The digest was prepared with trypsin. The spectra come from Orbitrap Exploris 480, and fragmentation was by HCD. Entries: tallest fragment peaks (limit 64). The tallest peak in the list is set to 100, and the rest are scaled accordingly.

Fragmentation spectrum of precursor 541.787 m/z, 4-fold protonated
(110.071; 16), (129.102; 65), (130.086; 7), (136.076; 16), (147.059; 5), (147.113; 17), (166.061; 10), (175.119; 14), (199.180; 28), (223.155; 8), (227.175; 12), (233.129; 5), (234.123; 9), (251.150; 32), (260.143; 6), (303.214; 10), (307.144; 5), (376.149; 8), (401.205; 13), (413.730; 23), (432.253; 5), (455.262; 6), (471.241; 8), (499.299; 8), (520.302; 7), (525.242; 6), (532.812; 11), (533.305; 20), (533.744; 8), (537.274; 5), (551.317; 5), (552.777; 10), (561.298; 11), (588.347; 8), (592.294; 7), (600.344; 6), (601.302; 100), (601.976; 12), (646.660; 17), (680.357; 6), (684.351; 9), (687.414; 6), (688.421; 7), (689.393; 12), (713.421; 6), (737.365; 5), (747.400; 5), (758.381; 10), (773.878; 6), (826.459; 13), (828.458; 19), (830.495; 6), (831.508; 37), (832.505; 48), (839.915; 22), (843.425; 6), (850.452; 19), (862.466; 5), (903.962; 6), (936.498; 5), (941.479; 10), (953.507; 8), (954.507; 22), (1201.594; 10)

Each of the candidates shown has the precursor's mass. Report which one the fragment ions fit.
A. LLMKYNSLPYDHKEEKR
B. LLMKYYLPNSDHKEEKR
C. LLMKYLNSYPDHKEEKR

Option A. b and y ions matched to peaks: 20 for A, 15 for B and 18 for C.

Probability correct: 99%
Annotated peaks: 175.119: y1 | 303.214: y2 | 432.253: y3 | 561.298: y4 | 689.393: y5 | 826.459: y6 | 413.730: y6^2 | 941.479: y7 | 471.241: y7^2 | 552.777: y8^2 | 1201.594: y9 | 601.302: y9^2 | 401.205: y9^3 | 758.381: y12^2 | 839.915: y13^2 | 903.962: y14^2 | 646.660: y15^3 | 684.351: y16^3 | 227.175: b2 | 850.452: b7 | 592.294: y9-H2O^2 | 199.180: a2 | 260.143: internal MK | 376.149: internal PYD | 110.071: imm(H) | 136.076: imm(Y)